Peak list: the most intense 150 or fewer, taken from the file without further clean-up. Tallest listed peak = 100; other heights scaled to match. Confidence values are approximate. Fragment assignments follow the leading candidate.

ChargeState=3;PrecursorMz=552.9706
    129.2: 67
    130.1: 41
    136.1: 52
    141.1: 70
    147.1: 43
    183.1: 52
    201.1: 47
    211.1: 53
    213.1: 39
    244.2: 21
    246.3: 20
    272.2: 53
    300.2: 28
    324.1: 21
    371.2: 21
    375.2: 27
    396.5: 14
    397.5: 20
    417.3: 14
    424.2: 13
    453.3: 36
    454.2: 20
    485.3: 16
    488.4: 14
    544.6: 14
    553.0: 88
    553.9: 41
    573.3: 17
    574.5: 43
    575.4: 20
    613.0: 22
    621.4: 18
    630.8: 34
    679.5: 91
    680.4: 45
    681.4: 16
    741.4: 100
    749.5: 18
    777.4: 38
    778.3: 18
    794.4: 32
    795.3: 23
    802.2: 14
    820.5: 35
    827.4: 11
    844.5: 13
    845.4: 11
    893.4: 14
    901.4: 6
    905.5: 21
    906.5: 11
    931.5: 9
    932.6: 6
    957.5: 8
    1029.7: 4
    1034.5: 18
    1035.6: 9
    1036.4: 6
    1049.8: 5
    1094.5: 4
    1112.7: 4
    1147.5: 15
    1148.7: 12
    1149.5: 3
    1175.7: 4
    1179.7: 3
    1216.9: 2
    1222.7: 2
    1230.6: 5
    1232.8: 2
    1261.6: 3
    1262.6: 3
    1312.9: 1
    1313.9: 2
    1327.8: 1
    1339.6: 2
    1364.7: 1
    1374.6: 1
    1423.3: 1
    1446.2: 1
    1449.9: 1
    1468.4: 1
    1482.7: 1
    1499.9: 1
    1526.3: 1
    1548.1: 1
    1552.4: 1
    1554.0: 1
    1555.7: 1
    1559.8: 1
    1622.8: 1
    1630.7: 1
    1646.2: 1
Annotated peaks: [(246.3, "y2 +AR"), (375.2, "y3 +E"), (488.4, "y4 +L"), (777.4, "y7 +DSS"), (905.5, "y8 +K"), (453.3, "y8++"), (1034.5, "y9 +E"), (1147.5, "y10 +L"), (574.5, "y10++"), (630.8, "y11++ +L"), (679.5, "y12++ +P"), (300.2, "b2 +LW"), (397.5, "b3 +P"), (272.2, "a2"), (778.3, "y7 isotope"), (906.5, "y8 isotope"), (1035.6, "y9 isotope"), (1148.7, "y10 isotope")]
Best match: LWPLLEKDSSLEAR
Match confidence: almost certain, 99%
Other candidates: n/a
PTMs: none
Molecular formula: C75H121N19O23
Calculated monoisotopic mass: 1655.8883 Da
Precursor mass error: +1.0 ppm
Backbone bonds with an ion: 9 of 13
Source protein: Serine/threonine-protein kinase 11-interacting protein (STK11IP, Q8N1F8)
Location: 932-945
Organism: Homo sapiens
Observed mass: 1655.890 Da

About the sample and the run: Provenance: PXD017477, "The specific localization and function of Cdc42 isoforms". Sample: Homo sapiens. The study asks whether the two splice isoforms of CDC42, the ubiquitous (CDC42u) and the brain isoform (CDC42b), bind different partners. GFP-tagged constitutively active forms of each isoform, and a GFP-only control, were expressed in HEK cells and pulled down with GFP-Trap beads. Co-precipitated proteins were identified by LC-MS/MS with 4 replicates per condition. Conditions of this sample: strain: HEK; material: cell lysate; extract: GFP-Trap immunoprecipitation, on-bead trypsin/LysC digest; time: 2 days after transfection. Protease: trypsin. Setup: Orbitrap Fusion, HCD. Fragment m/z values are accurate only to about 0.5.